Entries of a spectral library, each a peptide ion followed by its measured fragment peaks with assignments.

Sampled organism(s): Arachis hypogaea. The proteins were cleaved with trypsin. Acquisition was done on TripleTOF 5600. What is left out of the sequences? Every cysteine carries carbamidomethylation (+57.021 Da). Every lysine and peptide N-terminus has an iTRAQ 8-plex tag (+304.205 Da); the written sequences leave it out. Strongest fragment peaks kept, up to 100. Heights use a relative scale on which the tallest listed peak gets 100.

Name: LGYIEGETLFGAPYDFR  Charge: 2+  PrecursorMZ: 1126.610
{136.07, 12} "Imm-Y"
{139.08, 10}
{141.09, 13}
{143.10, 16}
{145.10, 12}
{147.11, 12}
{163.10, 10}
{175.12, 16} "y1"
{201.18, 28}
{219.19, 20}
{223.20, 14}
{227.11, 12}
{255.09, 19}
{259.10, 15}
{304.23, 11}
{305.21, 17}
{322.19, 100} "y2"
{376.25, 14}
{418.30, 56} "b1"
{420.23, 10}
{420.25, 12}
{434.24, 11}
{445.25, 10}
{449.20, 13}
{451.31, 25}
{451.33, 17}
{452.28, 15}
{475.32, 14} "b2"
{505.25, 11}
{508.33, 17}
{535.32, 14}
{553.33, 13}
{558.26, 14}
{596.28, 14}
{610.41, 14}
{638.37, 11} "b3"
{638.39, 17}
{666.41, 24}
{667.44, 12}
{680.33, 19}
{693.32, 10}
{697.33, 24} "y5"
{698.35, 14}
{711.40, 13}
{733.30, 12}
{750.37, 16} "y6-H2O"
{751.47, 18} "b4"
{769.44, 11}
{769.47, 30}
{784.35, 10}
{784.38, 24}
{796.38, 10}
{825.43, 26}
{826.42, 12}
{854.43, 15}
{855.45, 13}
{863.45, 10}
{863.49, 21}
{880.51, 16} "b5"
{880.55, 17}
{882.58, 13}
{891.55, 10}
{897.42, 16}
{919.58, 11}
{937.53, 10} "b6"
{953.52, 12}
{963.51, 18}
{964.48, 20}
{964.57, 14}
{972.48, 12}
{984.45, 19}
{984.52, 19}
{1023.54, 10}
{1055.53, 20}
{1066.62, 11}
{1076.60, 22}
{1100.59, 18}
{1101.56, 11}
{1107.68, 10}
{1117.61, 24}
{1134.60, 13}
{1152.57, 10}
{1168.59, 15} "y10-H2O"
{1171.58, 12}
{1172.64, 10}
{1186.61, 24} "y10"
{1191.63, 12}
{1224.68, 11}
{1280.73, 19}
{1280.79, 14}
{1282.68, 28}
{1290.71, 17}
{1300.66, 13}
{1333.80, 13}
{1372.65, 14} "y12"
{1372.74, 21}
{1427.78, 11} "b10"
{1431.78, 12}
{1483.75, 11}
{1494.74, 12}
How sure: 0.99

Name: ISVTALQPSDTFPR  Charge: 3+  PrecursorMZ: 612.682
{112.09, 4}
{136.07, 5}
{140.08, 3}
{141.09, 10}
{143.10, 8}
{145.09, 13}
{147.11, 10}
{153.10, 4}
{157.09, 7}
{157.13, 5}
{158.09, 8}
{159.09, 4}
{159.11, 9}
{160.08, 10}
{163.10, 4}
{172.11, 4}
{175.11, 17}
{183.11, 4}
{198.07, 5}
{201.12, 4}
{201.18, 15}
{203.06, 4}
{203.18, 7}
{209.09, 5}
{212.14, 6}
{219.19, 11}
{221.19, 4}
{255.14, 35} "y2-NH3"
{270.14, 13}
{272.17, 20} "y2"
{282.11, 5}
{286.10, 4}
{300.12, 9} "int PSD"
{304.11, 5}
{304.22, 7}
{305.21, 19}
{311.16, 3}
{353.22, 5}
{383.15, 9}
{390.30, 8} "a1"
{401.16, 5}
{402.21, 3} "y3-NH3"
{404.27, 4}
{418.30, 70} "b1"
{419.24, 8} "y3"
{433.27, 4}
{451.30, 4}
{451.32, 6}
{475.31, 3}
{487.32, 27} "b2-H2O"
{494.19, 6}
{502.23, 3}
{505.33, 42} "b2"
{506.35, 3}
{520.29, 57} "y4"
{521.31, 7}
{522.35, 3}
{530.23, 4}
{576.40, 3} "a3"
{586.38, 5} "b3-H2O"
{586.40, 5}
{587.39, 7}
{604.40, 20} "b3"
{635.33, 6} "y5"
{638.32, 4}
{661.44, 4}
{687.40, 4}
{687.43, 26} "b4-H2O"
{687.45, 39}
{704.46, 4}
{705.42, 3}
{705.46, 27} "b4"
{722.35, 13} "y6"
{722.37, 7}
{732.47, 4}
{748.51, 4}
{758.44, 4}
{758.47, 7} "b5-H2O"
{758.48, 23}
{775.38, 4}
{776.48, 21} "b5"
{776.50, 21}
{801.38, 3} "y7-H2O"
{801.41, 4}
{819.42, 100}
{820.38, 6}
{820.44, 12}
{889.56, 4} "b6"
{889.58, 5}
{889.62, 4}
{920.49, 4}
{929.45, 5} "y8-H2O"
{930.44, 8} "y8-NH3"
{930.46, 8}
{947.45, 3} "y8"
{947.48, 5}
{947.50, 4}
{1223.72, 6}
{1224.67, 5}
{1225.71, 5}
How sure: 0.99

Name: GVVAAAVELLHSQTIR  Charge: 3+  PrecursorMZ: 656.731
{110.07, 48}
{136.07, 42}
{138.03, 36}
{140.05, 36}
{141.10, 34}
{143.10, 32}
{145.10, 47}
{159.09, 22}
{160.08, 31}
{163.10, 25}
{166.10, 28}
{175.12, 78} "y1"
{191.11, 21}
{201.12, 27}
{201.18, 53}
{212.10, 23}
{219.19, 50}
{229.12, 25}
{255.08, 48}
{259.09, 62}
{284.13, 49}
{301.15, 17}
{305.21, 40} "whole tag"
{305.22, 14}
{317.16, 17}
{323.22, 14}
{325.19, 23}
{339.19, 20}
{362.24, 34} "b1"
{369.22, 18}
{371.20, 17} "y6++"
{376.25, 100}
{378.22, 23}
{404.27, 22}
{419.26, 16}
{420.24, 22}
{420.27, 27}
{420.76, 30}
{433.30, 15} "a2"
{435.24, 17}
{451.32, 62}
{453.26, 15}
{461.30, 30} "b2"
{468.26, 14}
{489.35, 21}
{517.33, 17}
{520.29, 27}
{533.30, 19}
{554.36, 17}
{558.36, 25}
{559.36, 18}
{560.37, 31} "b3"
{560.38, 27}
{580.36, 21}
{584.81, 17}
{585.40, 18}
{585.42, 55}
{586.41, 14}
{606.34, 17}
{616.40, 17}
{631.41, 27} "b4"
{700.43, 22}
{700.47, 21}
{702.46, 46} "b5"
{706.40, 16}
{713.41, 14}
{723.37, 15}
{741.40, 36} "y6"
{753.45, 24}
{755.43, 17}
{772.47, 21}
{772.51, 15}
{773.51, 27}
{774.49, 22}
{854.48, 18} "y7"
{867.50, 44}
{868.54, 28}
{868.55, 15}
{868.56, 47}
{939.55, 20}
{951.53, 31}
{955.55, 18}
{955.61, 19}
{957.57, 14}
{967.60, 21}
{968.56, 57}
{994.58, 25}
{1001.61, 19} "b8"
{1012.57, 14}
{1012.60, 32}
{1013.58, 34}
{1021.58, 31}
{1078.59, 40} "y9-H2O"
{1096.61, 92} "y9"
{1096.62, 22}
{1098.62, 40}
{1167.65, 86}
{1167.67, 19}
{1167.69, 18}
{1281.75, 18}
How sure: 0.99

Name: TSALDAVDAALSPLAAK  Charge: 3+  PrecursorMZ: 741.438
{110.07, 19}
{129.10, 19}
{136.07, 28}
{138.04, 25}
{143.10, 33}
{145.10, 28}
{147.11, 19}
{159.09, 22}
{159.10, 24}
{175.12, 20}
{183.15, 39}
{201.18, 60}
{211.14, 27}
{212.10, 33}
{215.13, 20}
{219.19, 30}
{221.19, 18}
{255.09, 27}
{259.09, 82}
{261.11, 22}
{288.20, 25}
{300.16, 23}
{305.21, 46}
{311.17, 19}
{323.23, 15}
{339.20, 13}
{344.17, 13}
{372.21, 13}
{376.25, 12}
{379.20, 12}
{383.21, 12}
{389.16, 13}
{404.27, 14}
{418.19, 12}
{418.30, 14}
{449.31, 22}
{451.31, 25}
{451.32, 100} "y1"
{474.24, 12}
{475.28, 31} "b2-H2O"
{476.22, 15}
{491.25, 14}
{493.29, 21} "b2"
{514.24, 12}
{522.35, 20} "y2"
{522.38, 19}
{533.33, 14}
{538.34, 23}
{548.38, 16}
{564.32, 41} "b3"
{564.35, 14}
{566.34, 12}
{573.37, 11} "y9++"
{575.30, 16}
{577.37, 11}
{585.36, 13}
{593.39, 33} "y3"
{593.41, 11}
{609.40, 11}
{661.43, 20}
{661.48, 14}
{662.38, 12}
{677.42, 39} "b4"
{682.46, 13}
{702.46, 11}
{706.39, 11}
{706.48, 20} "y4"
{717.33, 11}
{717.45, 15}
{721.38, 18}
{723.43, 12}
{792.42, 20}
{792.45, 22} "b5"
{792.47, 30}
{793.44, 34}
{803.54, 47} "y5"
{803.58, 14}
{805.54, 12}
{816.42, 15}
{832.43, 19}
{847.49, 13}
{852.48, 14}
{854.50, 19}
{863.47, 32}
{863.48, 65} "b6"
{863.51, 31}
{891.57, 17}
{950.50, 14}
{962.53, 22}
{962.54, 33} "b7"
{990.48, 12}
{1049.60, 14}
{1077.56, 22} "b8"
{1077.60, 20}
{1078.59, 28}
{1148.63, 16} "b9"
{1149.67, 14}
{1401.81, 14}
{1404.66, 13}
{1461.92, 12}
How sure: 0.99

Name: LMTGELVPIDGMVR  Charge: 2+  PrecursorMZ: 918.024
{130.06, 2}
{138.03, 4}
{141.09, 2}
{143.10, 3}
{145.10, 3}
{147.11, 2}
{159.09, 2}
{159.10, 1}
{175.12, 5} "y1"
{183.15, 1}
{201.18, 4}
{203.18, 1}
{211.14, 1}
{219.19, 3}
{259.09, 2}
{262.15, 1}
{304.23, 1}
{305.20, 3}
{333.19, 2}
{362.22, 1}
{362.24, 2}
{383.19, 1}
{390.30, 1} "a1"
{418.30, 12} "b1"
{447.33, 2}
{462.25, 16} "y4"
{474.32, 1}
{475.32, 8}
{503.29, 8}
{521.34, 1} "a2"
{546.40, 2}
{549.33, 2}
{549.34, 3} "b2"
{573.39, 1}
{574.37, 3}
{574.40, 13}
{618.32, 1}
{650.39, 2} "b3"
{770.42, 1}
{784.51, 1}
{784.53, 2}
{787.39, 2}
{787.43, 4} "y7"
{787.45, 2}
{788.44, 5}
{788.46, 4}
{836.45, 2} "b5"
{836.48, 1}
{855.56, 1}
{855.59, 2}
{898.49, 1}
{899.48, 1}
{949.53, 2} "b6"
{949.55, 2}
{949.58, 1}
{999.57, 2} "y9"
{999.61, 1}
{999.63, 1}
{1048.62, 6} "b7"
{1048.66, 2}
{1049.64, 1}
{1091.53, 2}
{1124.54, 1}
{1124.57, 4}
{1124.61, 2}
{1185.60, 1}
{1185.65, 2} "y11"
{1185.70, 2}
{1286.66, 1}
{1286.69, 4} "y12"
{1286.73, 3}
{1286.75, 1}
{1286.79, 1}
{1310.63, 1}
{1310.66, 2}
{1373.80, 1} "b10"
{1374.79, 1}
{1397.69, 1}
{1417.74, 6} "y13"
{1417.78, 4}
{1417.81, 1}
{1417.84, 1}
{1418.72, 2}
{1817.01, 2}
{1835.04, 100}
{2754.52, 1}
How sure: 0.99

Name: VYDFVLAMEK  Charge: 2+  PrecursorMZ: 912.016
{126.05, 33}
{138.05, 29}
{143.10, 39}
{145.10, 35}
{147.11, 29}
{159.09, 24}
{160.09, 26}
{161.11, 31}
{168.06, 29}
{201.18, 100}
{204.09, 60}
{219.19, 79}
{219.20, 40}
{221.20, 32}
{255.09, 33}
{259.09, 26}
{304.22, 21}
{305.20, 63}
{319.19, 21}
{342.14, 19}
{384.14, 23}
{404.28, 93} "b1"
{404.31, 24}
{412.21, 34}
{418.29, 27}
{433.27, 19}
{451.31, 50}
{451.32, 98} "y1"
{455.20, 31}
{467.26, 33}
{508.28, 19}
{512.24, 18}
{525.25, 17}
{564.41, 34}
{567.34, 26} "b2"
{568.29, 19}
{580.35, 16}
{580.38, 23} "y2"
{582.32, 26}
{598.38, 26}
{607.32, 18}
{619.32, 18}
{619.36, 18}
{620.37, 27}
{626.33, 17}
{665.42, 17}
{682.36, 50}
{682.38, 52} "b3"
{692.44, 21}
{711.39, 18}
{711.43, 26}
{761.37, 24}
{763.39, 24}
{764.41, 31}
{766.47, 29}
{767.45, 30}
{775.42, 18}
{782.46, 40} "y4"
{795.41, 28}
{802.44, 21}
{828.47, 18}
{829.45, 79} "b4"
{876.48, 29}
{877.45, 24}
{878.51, 18} "y5-NH3"
{893.55, 19}
{895.51, 18} "y5"
{895.57, 21}
{900.53, 21}
{927.54, 19}
{928.49, 21}
{928.52, 84} "b5"
{938.42, 17}
{948.52, 21}
{954.52, 34}
{957.54, 31}
{975.54, 31}
{990.54, 18}
{1012.56, 17}
{1013.64, 18}
{1041.61, 37} "b6"
{1046.57, 23}
{1065.58, 21}
{1112.64, 26} "b7"
{1112.69, 18}
{1113.66, 26}
{1116.09, 29}
{1116.58, 27}
{1122.56, 20}
{1141.69, 50} "y7"
{1189.72, 27}
{1243.65, 22} "b8"
{1256.71, 21} "y8"
{1333.78, 76}
{1373.69, 17}
{1389.77, 18}
{1419.71, 18}
{1419.79, 38} "y9"
{1420.77, 30}
{2732.52, 74}
How sure: 0.99